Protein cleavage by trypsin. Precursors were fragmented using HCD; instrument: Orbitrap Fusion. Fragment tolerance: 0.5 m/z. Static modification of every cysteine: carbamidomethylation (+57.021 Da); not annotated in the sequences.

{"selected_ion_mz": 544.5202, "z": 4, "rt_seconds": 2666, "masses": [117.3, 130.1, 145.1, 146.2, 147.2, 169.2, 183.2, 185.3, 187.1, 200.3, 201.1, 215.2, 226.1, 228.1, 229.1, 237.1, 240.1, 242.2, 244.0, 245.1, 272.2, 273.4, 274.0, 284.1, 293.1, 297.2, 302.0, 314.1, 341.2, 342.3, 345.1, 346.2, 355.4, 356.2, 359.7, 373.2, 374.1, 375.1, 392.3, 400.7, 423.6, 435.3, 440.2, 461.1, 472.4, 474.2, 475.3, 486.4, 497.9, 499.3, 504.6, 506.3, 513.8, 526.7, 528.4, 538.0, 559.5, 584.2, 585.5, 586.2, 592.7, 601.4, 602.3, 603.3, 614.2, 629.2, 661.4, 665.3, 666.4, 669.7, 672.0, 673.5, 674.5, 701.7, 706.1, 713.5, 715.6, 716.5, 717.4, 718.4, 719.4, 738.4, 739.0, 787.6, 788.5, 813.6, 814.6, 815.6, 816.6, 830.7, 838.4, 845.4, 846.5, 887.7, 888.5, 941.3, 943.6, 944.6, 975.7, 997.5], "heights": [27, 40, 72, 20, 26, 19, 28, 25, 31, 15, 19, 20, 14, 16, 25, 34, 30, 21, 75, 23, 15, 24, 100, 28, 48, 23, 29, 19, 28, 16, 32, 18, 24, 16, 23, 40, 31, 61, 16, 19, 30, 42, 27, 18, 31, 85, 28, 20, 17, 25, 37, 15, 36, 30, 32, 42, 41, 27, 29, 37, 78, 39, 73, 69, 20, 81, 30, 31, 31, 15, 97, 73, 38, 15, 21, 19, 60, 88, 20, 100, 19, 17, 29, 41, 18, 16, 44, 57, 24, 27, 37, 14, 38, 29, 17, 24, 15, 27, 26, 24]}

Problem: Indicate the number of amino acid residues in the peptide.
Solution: Residue count: 20.

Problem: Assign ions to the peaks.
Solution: b2 at 145.1 | y5 at 474.2 | y5 iso1 at 475.3 | y10 2+ at 538.0 | y15 3+ at 559.5 | y16 3+ at 592.7 | b6 at 601.4 | y7 at 718.4 | y7 iso1 at 719.4 | y13 2+ at 738.4 | y15 2+ at 838.4

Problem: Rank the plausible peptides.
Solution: SGQQVTVHYTGWLDEGGGKR (prob. 99%)

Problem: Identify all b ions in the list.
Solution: b2 and b6.

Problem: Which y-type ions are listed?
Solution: y5, y7, y10, y13, y15 and y16.